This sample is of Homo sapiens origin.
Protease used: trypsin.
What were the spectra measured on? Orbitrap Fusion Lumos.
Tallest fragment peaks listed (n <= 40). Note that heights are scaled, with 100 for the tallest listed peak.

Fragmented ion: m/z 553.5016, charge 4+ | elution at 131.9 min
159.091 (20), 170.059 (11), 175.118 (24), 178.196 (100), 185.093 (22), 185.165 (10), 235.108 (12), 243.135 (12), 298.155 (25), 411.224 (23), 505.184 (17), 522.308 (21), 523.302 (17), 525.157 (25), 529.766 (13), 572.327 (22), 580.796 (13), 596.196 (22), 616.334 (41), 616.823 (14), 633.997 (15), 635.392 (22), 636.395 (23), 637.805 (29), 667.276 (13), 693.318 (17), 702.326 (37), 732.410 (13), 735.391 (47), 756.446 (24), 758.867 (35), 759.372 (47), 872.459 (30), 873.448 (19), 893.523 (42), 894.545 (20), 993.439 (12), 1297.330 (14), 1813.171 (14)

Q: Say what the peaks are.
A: 175.118 [y_1 +R] | 572.327 [y_4 +FLH] | 735.391 [y_5 +Y] | 872.459 [y_6 +H] | 529.766 [y_7++ +W] | 637.805 [y_9++ +DT] | 702.326 [y_10++ +E] | 758.867 [y_11++ +I] | 525.157 [b_4] | 596.196 [b_5 +A] | 693.318 [y_10-H2O++] | 159.091 [imm(W)] | 759.372 [y_11++ M+1]

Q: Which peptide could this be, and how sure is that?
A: C[Carbamidomethyl]FGC[Carbamidomethyl]AVIEDTWHYFLHR, 99%